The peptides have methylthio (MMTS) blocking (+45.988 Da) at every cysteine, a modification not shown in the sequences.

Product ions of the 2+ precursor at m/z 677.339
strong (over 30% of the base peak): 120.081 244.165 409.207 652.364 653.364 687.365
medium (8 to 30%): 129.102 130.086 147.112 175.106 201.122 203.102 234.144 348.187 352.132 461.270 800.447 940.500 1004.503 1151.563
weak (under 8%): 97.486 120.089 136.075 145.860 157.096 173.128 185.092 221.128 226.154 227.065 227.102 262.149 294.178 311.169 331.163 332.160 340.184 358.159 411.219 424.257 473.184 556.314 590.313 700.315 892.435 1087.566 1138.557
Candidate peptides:
#1 TTFGM(ox)LPELNSK: 0.99
Chemical formula: C59H96N14O20S; Theoretical neutral mass: 1352.6646 Da; Share of listed intensity explained: 63%; Bonds covered: 9 of 11; Protein match: ER-derived vesicles protein ERV29 (ERV29, P53337); Protein positions: 185-196; Organism: Saccharomyces cerevisiae; Order taken from the database: G4-M5
Interpreted peaks:
- y1, 147.112
- y2, 234.144
- y3, 348.187
- y4, 461.270
- y5, 590.313
- y6, 687.365
- y7, 800.447
- y9, 1004.503
- y10, 1151.563
- b2, 203.102
- y1-H2O, 129.102
- y1-NH3, 130.086
- y3-NH3, 331.163
- y9-CH4SO, 940.500
- y10-CH4SO, 1087.566
- b2-H2O, 185.092
- b3-H2O, 332.160
- a2, 175.106
- PE internal, 227.102
- LPE internal, 340.184
- FGM(ox) internal, 352.132
- imm. F, 120.081

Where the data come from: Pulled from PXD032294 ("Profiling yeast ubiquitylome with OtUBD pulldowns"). Organism(s): Saccharomyces cerevisiae. Experimental condition: material: whole cell lysate, affinity pulldown eluate; medium: YPD; time: mid-exponential phase. The peptides come from proteins digested with trypsin. The measurements were made on Q Exactive.